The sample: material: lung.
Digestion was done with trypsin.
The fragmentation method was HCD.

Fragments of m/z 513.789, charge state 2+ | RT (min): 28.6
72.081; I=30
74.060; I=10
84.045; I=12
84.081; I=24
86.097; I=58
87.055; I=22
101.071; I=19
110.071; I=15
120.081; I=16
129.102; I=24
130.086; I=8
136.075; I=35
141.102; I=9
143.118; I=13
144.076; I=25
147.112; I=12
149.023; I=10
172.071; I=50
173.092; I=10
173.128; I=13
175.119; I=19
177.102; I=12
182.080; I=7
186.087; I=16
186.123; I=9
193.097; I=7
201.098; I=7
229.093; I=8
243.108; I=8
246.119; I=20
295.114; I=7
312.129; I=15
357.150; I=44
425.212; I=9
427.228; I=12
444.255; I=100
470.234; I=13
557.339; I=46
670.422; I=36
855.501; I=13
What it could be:
1. (cam)-GGGQIIPTAR (0.75)
Observed mass: 1025.563 Da
Assigned peaks: 444.255 -> y4 | 86.097 -> immonium L/I | 172.071 -> b2 | 557.339 -> y5 | 357.150 -> b4 | 670.422 -> y6 | 144.076 -> a2 | 87.055 -> a1 | 175.119 -> y1 | 101.071 -> immonium Q | 186.087 -> int GQ | 470.234 -> b5 | 855.501 -> y8 | 84.045 -> immonium Q-NH3 | 427.228 -> y4-NH3 | 74.060 -> immonium T | 173.092 -> int TA | 243.108 -> int GGQ | 229.093 -> b3 | 201.098 -> a3